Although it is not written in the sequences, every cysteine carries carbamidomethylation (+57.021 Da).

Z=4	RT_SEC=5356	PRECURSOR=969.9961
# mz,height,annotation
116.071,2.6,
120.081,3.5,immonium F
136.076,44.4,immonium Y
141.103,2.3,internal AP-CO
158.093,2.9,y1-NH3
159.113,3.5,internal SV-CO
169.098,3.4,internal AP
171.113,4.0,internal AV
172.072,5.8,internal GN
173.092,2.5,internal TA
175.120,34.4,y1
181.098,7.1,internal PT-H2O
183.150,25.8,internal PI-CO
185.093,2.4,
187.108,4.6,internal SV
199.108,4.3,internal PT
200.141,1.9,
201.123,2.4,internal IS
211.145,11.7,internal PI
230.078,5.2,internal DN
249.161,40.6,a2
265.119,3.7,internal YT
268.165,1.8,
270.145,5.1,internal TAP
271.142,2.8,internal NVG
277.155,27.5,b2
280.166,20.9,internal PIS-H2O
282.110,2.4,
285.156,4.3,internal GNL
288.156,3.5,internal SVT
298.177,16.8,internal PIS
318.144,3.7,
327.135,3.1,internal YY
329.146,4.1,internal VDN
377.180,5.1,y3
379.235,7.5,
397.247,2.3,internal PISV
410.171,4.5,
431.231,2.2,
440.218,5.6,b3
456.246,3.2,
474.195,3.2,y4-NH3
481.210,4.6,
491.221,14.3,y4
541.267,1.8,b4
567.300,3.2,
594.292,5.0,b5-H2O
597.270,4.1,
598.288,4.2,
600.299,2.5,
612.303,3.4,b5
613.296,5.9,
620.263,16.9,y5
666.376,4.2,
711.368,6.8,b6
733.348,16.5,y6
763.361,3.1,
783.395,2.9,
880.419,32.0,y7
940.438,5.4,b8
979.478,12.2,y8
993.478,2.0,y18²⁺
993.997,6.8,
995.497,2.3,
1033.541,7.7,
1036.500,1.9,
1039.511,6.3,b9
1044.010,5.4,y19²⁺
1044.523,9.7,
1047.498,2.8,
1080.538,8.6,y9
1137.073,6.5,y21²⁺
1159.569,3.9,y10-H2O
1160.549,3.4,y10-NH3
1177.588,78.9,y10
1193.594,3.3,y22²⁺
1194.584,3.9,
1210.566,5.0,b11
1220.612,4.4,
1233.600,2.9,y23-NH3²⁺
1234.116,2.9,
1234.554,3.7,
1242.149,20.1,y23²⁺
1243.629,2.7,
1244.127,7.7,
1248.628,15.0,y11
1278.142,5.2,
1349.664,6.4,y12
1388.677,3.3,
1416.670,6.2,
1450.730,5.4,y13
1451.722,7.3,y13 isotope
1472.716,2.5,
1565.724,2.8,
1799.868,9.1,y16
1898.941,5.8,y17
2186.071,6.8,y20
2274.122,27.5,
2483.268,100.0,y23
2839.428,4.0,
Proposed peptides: {"IYYTAVDNVGNLAPISVTSVIVDTTAPTVFIENSDR plus a sodium ion in place of a proton (+21.982 Da), site not determined": 0.90}
From protein: Cadherin domain-containing protein (HMPREF9195_00103, A0AA87THL0)
Position in protein: 190-225
Neutral mass: 3875.955 Da

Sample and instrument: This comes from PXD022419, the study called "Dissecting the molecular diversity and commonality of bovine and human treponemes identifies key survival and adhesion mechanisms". Sample details: material: cell pellet. Digestion of the proteins employed trypsin. The experiment used Q Exactive as its mass spectrometer.